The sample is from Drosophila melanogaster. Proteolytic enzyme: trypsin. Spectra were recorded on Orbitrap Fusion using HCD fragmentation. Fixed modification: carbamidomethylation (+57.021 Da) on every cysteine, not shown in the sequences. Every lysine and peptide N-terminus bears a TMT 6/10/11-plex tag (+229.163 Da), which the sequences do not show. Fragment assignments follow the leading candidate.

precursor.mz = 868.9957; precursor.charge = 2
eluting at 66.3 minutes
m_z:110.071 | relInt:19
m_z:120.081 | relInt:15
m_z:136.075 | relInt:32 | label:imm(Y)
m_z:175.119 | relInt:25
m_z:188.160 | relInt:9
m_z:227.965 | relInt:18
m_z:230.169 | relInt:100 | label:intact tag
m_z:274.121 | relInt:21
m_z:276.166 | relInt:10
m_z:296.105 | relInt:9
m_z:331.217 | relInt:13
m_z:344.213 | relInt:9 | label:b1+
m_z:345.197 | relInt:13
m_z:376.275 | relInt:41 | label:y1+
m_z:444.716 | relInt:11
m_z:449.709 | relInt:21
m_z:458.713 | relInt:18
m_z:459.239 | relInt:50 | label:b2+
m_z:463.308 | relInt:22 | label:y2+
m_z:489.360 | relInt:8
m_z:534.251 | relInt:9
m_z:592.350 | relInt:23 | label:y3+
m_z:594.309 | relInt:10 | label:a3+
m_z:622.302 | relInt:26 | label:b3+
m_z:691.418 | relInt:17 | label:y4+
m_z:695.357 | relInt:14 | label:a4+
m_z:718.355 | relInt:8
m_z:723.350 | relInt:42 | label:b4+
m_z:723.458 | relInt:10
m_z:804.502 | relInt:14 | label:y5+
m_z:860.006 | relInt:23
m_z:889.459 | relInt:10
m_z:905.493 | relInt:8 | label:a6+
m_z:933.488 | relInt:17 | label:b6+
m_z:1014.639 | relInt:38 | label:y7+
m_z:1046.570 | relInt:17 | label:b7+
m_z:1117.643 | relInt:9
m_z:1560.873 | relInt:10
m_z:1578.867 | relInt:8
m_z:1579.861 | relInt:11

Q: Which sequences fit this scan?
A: NDYTPLLVESK
Probability: 99%
Other contenders: none

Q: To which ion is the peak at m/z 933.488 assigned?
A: Peak m/z 933.488 -> b6+: the first 6 residues (NDYTPL), charge 1+.

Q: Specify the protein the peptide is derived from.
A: Intermembrane lipid transfer protein Vps13 (Vps13, A1Z713), residues 552 to 562.

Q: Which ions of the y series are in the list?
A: y1, y2, y3, y4, y5 and y7.

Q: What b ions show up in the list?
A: b1, b2, b3, b4, b6 and b7.